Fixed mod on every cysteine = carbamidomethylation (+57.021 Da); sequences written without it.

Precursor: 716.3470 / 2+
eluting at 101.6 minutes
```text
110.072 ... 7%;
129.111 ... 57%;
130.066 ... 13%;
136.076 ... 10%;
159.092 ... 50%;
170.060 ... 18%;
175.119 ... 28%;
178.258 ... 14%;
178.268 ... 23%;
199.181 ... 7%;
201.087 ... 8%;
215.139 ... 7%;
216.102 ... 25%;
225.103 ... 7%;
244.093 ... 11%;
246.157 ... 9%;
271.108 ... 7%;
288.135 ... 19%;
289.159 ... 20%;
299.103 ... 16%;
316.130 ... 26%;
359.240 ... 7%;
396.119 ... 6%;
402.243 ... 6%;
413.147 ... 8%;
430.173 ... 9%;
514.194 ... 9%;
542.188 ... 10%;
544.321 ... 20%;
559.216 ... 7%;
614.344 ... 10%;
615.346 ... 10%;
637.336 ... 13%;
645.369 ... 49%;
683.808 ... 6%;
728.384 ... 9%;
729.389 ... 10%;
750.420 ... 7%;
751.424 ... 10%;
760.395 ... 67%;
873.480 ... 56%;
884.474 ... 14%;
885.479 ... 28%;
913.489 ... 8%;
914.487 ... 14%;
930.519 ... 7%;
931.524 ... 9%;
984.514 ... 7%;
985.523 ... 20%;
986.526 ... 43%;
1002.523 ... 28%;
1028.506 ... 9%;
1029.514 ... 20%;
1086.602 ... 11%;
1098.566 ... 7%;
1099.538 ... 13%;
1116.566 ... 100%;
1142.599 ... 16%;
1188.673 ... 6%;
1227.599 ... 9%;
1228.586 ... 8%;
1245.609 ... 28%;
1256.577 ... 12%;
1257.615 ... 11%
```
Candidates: {"WENELDTGQLAR": "very high, 99%"}
Modifications: none
Molecular formula: C61H94N18O22
Calculated mass: 1430.6790 Da
Precursor error: +0.3 ppm
Share of listed intensity explained: 50%
Bonds covered: 10 of 11
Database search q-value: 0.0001
Species: Rhizobium etli
Precursor neutral mass: 1430.679 Da
Assignments:
* 159.09 = imm(W)
* 175.12 = y1
* 244.09 = internal-EN
* 246.16 = y2
* 288.14 = a2
* 316.13 = b2
* 359.24 = y3
* 413.15 = b3-NH3
* 430.17 = b3
* 542.19 = b4-NH3
* 544.32 = y5
* 559.22 = b4
* 645.37 = y6
* 760.40 = y7
* 873.48 = y8
* 984.51 = y9-H2O
* 1002.52 = y9
* 1098.57 = y10-H2O
* 1099.54 = y10-NH3
* 1116.57 = y10
* 1227.60 = y11-H2O
* 1228.59 = y11-NH3
* 1245.61 = y11

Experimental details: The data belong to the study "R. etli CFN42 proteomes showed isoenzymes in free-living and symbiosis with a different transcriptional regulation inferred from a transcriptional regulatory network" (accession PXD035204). In terms of species, the sample is from Rhizobium etli CFN 42. The digestion used trypsin. The mass spectrometer used was LTQ, with HCD as the fragmentation method.